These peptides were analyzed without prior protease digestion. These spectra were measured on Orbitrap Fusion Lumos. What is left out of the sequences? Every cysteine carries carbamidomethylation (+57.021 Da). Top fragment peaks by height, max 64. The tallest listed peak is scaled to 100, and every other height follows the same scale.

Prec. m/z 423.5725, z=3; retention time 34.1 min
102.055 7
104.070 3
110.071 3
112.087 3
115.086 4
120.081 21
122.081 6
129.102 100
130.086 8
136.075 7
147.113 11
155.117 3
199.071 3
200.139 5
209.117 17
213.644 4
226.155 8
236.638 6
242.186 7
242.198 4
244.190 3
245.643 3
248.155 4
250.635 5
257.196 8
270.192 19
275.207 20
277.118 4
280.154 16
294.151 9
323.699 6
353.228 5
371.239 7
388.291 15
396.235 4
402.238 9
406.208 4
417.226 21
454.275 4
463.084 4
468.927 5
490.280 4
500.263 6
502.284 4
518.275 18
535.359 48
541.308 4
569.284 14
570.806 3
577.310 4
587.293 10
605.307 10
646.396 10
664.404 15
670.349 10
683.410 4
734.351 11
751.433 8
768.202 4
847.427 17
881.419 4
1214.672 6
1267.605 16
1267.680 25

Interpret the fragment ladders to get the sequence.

Neutral precursor mass: 1267.696 Da, from m/z 423.5725 at charge 3+.

From a start of water plus a proton (19.018), the y ions read from the C-terminal end:
y1 147.113: +128.095 = K
y2 275.207: +128.094 = K
y3 388.291: +113.084 = L/I
y4 535.359: +147.068 = F
y5 664.404: +129.045 = E
y6 751.433: +87.029 = S
MH+ minus the last y ion: 517.27 = a gap (residues unknown)

b series, read from the N-terminus, beginning at a proton (1.007):
b2 270.192: +269.185 = a mass that would fit L/I + R
b3 417.226: +147.034 = M(+15.99)
b4 518.275: +101.049 = T
b5 605.307: +87.032 = S
b6 734.351: +129.044 = E
b7 881.419: +147.068 = F
Taking water and the last b ion from MH+ leaves 369.27 = a gap (residues unknown)

Combined: [269.185]M[Oxidation]TSEFLKK. These steps give only the mass of each gap. L stands for leucine or isoleucine, which have the same mass.

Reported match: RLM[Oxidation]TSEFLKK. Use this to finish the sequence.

269.185 Da is RL, whose residues add up to 269.185.
Calculated mass 1267.696 Da; observed 1267.696 Da.

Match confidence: 99%
Peak assignments: 147.11: y1; 275.21: y2; 388.29: y3; 535.36: y4; 664.40: y5; 751.43: y6; 500.26: y8(2+); 270.19: b2; 417.23: b3; 209.12: b3(2+); 518.28: b4; 605.31: b5; 734.35: b6; 881.42: b7; 129.10: y1-H2O; 130.09: y1-NH3; 257.20: y2-H2O; 646.40: y5-H2O; 323.70: y5-H2O(2+); 353.23: b3-CH4SO; 454.28: b4-CH4SO; 250.64: b4-H2O(2+); 541.31: b5-CH4SO; 587.29: b5-H2O; 294.15: b5-H2O(2+); 670.35: b6-CH4SO; 242.20: a2; 490.28: a4; 577.31: a5; 402.24: precursor-CH4SO(3+); 242.19: int(LK); 277.12: int(EF); 102.06: immonium E; 112.09: immonium R-NH3; 120.08: immonium F